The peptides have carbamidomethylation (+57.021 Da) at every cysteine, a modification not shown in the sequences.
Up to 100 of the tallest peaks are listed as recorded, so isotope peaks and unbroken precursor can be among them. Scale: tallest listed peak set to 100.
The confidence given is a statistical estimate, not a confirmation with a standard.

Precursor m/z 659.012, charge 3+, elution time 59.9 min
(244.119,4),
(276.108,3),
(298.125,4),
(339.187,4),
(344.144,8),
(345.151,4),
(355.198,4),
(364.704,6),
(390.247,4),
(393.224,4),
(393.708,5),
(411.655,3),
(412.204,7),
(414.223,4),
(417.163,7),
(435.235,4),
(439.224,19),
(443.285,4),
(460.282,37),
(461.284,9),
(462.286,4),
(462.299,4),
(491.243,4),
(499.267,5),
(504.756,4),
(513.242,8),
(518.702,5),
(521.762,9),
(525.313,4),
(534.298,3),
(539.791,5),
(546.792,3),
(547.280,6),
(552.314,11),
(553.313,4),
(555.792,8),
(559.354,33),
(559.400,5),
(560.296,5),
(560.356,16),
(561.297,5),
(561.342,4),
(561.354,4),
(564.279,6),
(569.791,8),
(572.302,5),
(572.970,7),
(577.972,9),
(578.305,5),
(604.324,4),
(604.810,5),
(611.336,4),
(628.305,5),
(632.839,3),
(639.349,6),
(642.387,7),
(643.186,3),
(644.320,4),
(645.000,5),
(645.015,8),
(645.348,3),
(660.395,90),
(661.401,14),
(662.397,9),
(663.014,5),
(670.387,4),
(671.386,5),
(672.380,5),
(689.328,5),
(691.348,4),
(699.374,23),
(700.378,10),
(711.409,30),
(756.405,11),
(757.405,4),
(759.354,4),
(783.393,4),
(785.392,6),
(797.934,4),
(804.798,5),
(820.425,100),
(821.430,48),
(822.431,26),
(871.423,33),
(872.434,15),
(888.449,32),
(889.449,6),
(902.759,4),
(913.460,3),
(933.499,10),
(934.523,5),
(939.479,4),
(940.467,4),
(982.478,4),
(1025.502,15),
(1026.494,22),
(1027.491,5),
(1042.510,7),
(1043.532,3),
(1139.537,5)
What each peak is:
ion	m/z
y4+	460.282
y5+ +V	559.354
y7+ +CT	820.425
y8+ +L	933.499
b4+	439.224
b5+ +L	552.314
b6+ +F	699.374
b7+ +G	756.405
b8+ +D	871.423
b9+ +K(+43.01)	1042.510
b9++	521.762
y6-H2O+	642.387
b5-H2O+	534.298
b9-NH3+	1025.502
b9-NH3++	513.242
b10-NH3++	569.791
b14-NH3++	785.392
a6+	671.386
y4+ M+1	461.284
y4+ M+2	462.286
b5+ M+1	553.313
y5+ M+1	560.356
y5+ M+2	561.354
b6+ M+1	700.378
b7+ M+1	757.405
y7+ M+1	821.430
y7+ M+2	822.431
b8+ M+1	872.434
First choice: SLHTLFGDK(+43.01)LCTVATLR
Posterior probability: 90%
Competing matches: none in contention
Modifications: carbamylation on K9 | Molecular formula: C86H143N25O26S | Intensity explained: 49% | Bonds covered: 9 of 16

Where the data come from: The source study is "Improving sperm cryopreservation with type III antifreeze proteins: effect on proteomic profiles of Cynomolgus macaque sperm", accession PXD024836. The sample: organism: Macaca fascicularis; material: sperm. The proteins had been digested by trypsin. The instrument in this experiment was timsTOF Pro.